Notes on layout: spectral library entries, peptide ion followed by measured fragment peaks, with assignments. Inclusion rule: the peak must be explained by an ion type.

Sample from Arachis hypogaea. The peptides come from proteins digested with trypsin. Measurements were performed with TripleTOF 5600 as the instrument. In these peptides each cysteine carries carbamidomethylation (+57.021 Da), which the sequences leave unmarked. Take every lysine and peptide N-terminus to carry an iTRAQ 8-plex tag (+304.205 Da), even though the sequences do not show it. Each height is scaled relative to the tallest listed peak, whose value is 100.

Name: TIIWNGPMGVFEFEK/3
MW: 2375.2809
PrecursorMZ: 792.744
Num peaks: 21
159.092 74 immonium W
269.125 24 NGP internal
305.210 41 tag ion
358.154 23 WNG internal
406.263 61 b1
451.324 63 y1
501.324 36 b2-H2O
519.337 91 b2
580.364 35 y2
604.429 36 a3
632.438 100 b3
727.427 52 y3
818.497 30 b4
856.494 19 y4
932.554 26 b5
971.547 23 b6-H2O
989.568 67 b6
1003.536 44 y5
1159.624 25 y7
1257.663 28 b9-NH3
1274.677 28 b9
ID confidence: near certain

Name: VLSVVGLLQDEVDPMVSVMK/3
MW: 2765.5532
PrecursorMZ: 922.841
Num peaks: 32
201.103 12 PM-CO internal
213.087 6 DP internal
227.070 6 DE-H2O internal
229.101 25 PM internal
242.150 13 LQ internal
244.095 11 QD internal
245.080 11 DE internal
305.210 11 tag ion
328.164 9 PMV internal
355.127 7 QDE-H2O internal
357.180 15 LQD internal
373.132 7 QDE internal
404.281 62 b1
415.195 7 PMVS internal
443.201 7 VDPM internal
451.316 35 y1
486.216 6 LQDE internal
517.359 30 b2
582.357 45 y2
586.399 14 b3-H2O
604.393 45 b3
675.476 13 a4
681.421 11 y3
685.445 21 b4-H2O
703.467 33 b4
768.461 29 y4
802.547 26 b5
859.552 100 b6
972.642 37 b7
1085.719 22 b8
1095.635 37 y7
1210.631 13 y8
ID confidence: near certain

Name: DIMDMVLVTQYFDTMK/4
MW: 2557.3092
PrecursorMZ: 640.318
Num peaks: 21
104.052 19 immonium M
136.076 58 immonium Y
305.216 13 tag ion
346.146 15 DMV internal
420.234 57 b1
451.324 49 y1
533.319 40 b2
582.356 29 y2
636.381 13 a3
664.355 24 b3
683.414 23 y3
775.422 10 y10++
779.392 100 b4
798.444 18 y4
910.441 41 b5
927.513 12 y5-H2O
945.501 13 y5
1009.490 69 b6
1090.579 11 y6-H2O
1108.534 15 y6
1122.607 11 b7
ID confidence: near certain